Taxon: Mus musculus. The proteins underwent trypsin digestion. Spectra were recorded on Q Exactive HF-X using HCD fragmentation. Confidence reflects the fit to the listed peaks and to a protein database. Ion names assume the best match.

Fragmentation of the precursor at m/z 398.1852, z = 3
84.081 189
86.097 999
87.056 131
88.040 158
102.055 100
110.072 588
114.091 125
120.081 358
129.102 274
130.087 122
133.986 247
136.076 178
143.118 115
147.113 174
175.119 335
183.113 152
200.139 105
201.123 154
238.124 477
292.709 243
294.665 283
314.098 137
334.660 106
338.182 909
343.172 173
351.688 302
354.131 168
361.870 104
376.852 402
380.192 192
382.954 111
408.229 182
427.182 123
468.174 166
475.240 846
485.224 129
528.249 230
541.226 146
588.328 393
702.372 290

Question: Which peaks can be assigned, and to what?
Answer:
175.119  y(1)
338.182  y(2)
475.240  y(3)
238.124  y(3)++
588.328  y(4)
294.665  y(4)++
702.372  y(5)
351.688  y(5)++
408.229  y(6)++
343.172  y(5)-NH3++
314.098  b(3)-CH4SO
427.182  b(4)-CH4SO
541.226  b(5)-CH4SO
376.852  precursor-CH4SO+++
86.097  L/I immonium
87.056  N immonium
88.040  D immonium
110.072  H immonium
136.076  Y immonium

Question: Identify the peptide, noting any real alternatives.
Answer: M(+15.99)DDLNLHYR [0.99]

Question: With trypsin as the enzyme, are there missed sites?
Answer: Missed cleavages: none.